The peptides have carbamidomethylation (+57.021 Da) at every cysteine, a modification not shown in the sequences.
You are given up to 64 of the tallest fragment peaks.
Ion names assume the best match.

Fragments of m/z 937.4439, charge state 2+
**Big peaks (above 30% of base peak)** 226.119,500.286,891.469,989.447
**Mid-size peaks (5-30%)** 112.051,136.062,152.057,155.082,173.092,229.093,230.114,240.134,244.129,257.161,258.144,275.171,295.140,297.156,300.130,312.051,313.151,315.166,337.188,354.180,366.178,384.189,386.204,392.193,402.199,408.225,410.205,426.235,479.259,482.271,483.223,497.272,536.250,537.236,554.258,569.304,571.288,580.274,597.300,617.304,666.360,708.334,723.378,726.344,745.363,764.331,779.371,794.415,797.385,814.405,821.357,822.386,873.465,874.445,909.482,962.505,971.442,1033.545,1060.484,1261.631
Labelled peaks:
mz,ion
891.47,y9-H3PO4
500.29,y4
226.12,b3-H2O
989.45,y9
723.38,y7-H3PO4
666.36,y6-H3PO4
962.51,y10-H3PO4
155.08,b2-H2O
244.13,b3
315.17,b4
821.36,y7
384.19,b5-H2O
275.17,y2
497.27,b6-H2O
794.42,y8-H3PO4
173.09,b2
300.13,int. NNA
258.14,y2-NH3
354.18,int. PQQ
1033.55,y11-H3PO4
297.16,b4-H2O
257.16,y2-H2O
402.20,b5
229.09,int. NN
726.34,b8-NH3
1060.48,y10
240.13,int. AAP
386.20,y3-NH3
797.39,b9-NH3
814.41,b9
569.30,y5-H3PO4
1261.63,y13-H3PO4
764.33,y6
971.44,y9-H2O
230.11,int. AAS
482.27,y4-H2O
What it could be: {"ATAASLNNAAPAGPS(ph)PQQK": "high"}
Chemical formula: C75H125N24O30P | Calculated monoisotopic mass: 1872.8731 Da | Error: +0.1 ppm | Stretches of unproven order: A1-T2, L6-A9, P11-A12, P14-S15, P16-Q17, Q18-K19

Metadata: Taxon: Neurospora crassa. Proteins were subjected to digestion with trypsin. Data acquired on Q Exactive.